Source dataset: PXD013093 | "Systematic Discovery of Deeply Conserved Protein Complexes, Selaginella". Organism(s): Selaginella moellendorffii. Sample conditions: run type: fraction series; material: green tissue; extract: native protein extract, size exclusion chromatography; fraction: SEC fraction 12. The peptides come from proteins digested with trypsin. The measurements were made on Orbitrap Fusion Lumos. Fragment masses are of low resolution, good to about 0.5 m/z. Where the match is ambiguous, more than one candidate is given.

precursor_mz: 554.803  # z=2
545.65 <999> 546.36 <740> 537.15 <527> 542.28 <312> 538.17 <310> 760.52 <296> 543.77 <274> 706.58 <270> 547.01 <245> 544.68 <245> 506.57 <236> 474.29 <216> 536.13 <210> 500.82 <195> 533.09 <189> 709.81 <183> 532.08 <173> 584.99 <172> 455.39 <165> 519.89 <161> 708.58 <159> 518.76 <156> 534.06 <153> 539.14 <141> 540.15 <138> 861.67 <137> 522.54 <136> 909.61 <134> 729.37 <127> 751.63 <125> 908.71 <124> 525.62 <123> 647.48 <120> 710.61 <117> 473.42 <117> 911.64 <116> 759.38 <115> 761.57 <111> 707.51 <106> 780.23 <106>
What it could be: {"REDVFITTK": 0.70}
Precursor neutral mass: 1107.591 Da
Labelled peaks: precursor-H2O++ = 545.65, b6 = 760.52, y6 = 708.58, b5 = 647.48, b6 13C = 761.57